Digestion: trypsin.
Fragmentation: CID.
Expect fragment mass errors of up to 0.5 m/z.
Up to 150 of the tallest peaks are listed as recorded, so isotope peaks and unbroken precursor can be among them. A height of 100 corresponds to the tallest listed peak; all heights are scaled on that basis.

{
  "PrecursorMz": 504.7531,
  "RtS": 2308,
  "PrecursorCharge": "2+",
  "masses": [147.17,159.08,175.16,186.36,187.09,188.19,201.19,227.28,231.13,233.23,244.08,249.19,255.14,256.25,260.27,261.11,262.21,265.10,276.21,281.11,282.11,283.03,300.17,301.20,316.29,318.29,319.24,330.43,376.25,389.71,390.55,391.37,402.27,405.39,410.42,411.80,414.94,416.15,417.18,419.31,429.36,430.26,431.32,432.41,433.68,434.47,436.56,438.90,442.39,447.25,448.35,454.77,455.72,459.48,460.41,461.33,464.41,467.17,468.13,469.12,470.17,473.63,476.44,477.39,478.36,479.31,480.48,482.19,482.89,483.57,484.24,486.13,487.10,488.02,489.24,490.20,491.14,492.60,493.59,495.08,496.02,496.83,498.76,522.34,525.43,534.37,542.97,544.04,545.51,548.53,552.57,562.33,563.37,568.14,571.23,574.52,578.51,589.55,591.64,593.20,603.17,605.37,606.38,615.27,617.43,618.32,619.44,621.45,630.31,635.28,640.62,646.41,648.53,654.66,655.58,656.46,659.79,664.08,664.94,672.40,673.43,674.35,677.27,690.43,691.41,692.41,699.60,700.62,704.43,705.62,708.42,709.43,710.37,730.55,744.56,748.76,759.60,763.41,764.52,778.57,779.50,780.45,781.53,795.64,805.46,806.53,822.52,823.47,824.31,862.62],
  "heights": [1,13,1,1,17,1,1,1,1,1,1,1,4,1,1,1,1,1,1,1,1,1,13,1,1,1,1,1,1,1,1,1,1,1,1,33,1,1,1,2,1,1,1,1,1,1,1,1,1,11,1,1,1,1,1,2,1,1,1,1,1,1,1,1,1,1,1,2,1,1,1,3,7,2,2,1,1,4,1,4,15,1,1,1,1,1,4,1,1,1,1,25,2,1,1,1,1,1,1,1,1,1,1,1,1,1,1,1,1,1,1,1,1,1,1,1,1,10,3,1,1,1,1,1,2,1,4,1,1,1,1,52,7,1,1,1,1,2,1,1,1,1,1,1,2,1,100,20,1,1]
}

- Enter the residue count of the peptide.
  It contains 9 residues.

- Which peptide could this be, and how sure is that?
  SVLFDENGK
Conf.: confident

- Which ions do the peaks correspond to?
  709.43 y6; 822.52 y7; 411.80 y7++; 187.09 b2; 300.17 b3; 159.08 a2; 419.31 a4; 447.25 y4 or b4; 562.33 y5 or b5; 496.02 p-H2O++; 710.37 y6 isotope; 823.47 y7 isotope